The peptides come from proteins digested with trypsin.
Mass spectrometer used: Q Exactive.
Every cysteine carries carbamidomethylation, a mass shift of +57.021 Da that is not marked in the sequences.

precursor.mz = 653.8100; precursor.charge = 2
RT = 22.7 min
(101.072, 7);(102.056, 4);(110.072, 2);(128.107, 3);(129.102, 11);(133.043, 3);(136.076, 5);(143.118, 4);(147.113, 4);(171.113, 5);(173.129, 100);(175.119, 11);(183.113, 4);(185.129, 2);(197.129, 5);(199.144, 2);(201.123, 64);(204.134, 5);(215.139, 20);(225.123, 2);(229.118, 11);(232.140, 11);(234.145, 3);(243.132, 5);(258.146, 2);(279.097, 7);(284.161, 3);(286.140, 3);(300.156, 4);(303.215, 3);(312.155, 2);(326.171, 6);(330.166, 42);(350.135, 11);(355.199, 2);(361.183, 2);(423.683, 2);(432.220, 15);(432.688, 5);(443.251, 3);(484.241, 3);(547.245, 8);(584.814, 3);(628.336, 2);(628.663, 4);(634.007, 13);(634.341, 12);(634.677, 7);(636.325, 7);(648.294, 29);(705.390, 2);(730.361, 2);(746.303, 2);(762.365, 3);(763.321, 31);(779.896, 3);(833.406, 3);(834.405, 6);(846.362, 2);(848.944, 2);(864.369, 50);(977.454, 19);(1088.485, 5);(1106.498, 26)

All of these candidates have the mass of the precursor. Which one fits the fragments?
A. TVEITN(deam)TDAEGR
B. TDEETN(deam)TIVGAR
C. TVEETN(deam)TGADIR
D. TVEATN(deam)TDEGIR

Answer A: TVEITN(deam)TDAEGR. Looking at matched b and y ions, we get 14 for A, 1 for B, 5 for C and 5 for D.

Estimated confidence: 99%
Annotated peaks: immonium E = 102.056, a2 = 173.129, y1 = 175.119, b2-H2O = 183.113, internal IT-H2O = 197.129, b2 = 201.123, internal IT = 215.139, internal EI-H2O = 225.123, internal VE = 229.118, y2 = 232.140, internal EI = 243.132, b3-H2O = 312.155, b3 = 330.166, y3 = 361.183, y8-H2O(2+) = 423.683, y4 = 432.220, y8(2+) = 432.688, b4 = 443.251, y5 = 547.245, y6 = 648.294, y7 = 763.321, y8-H2O = 846.362, y8 = 864.369, y9 = 977.454, y10-H2O = 1088.485, y10 = 1106.498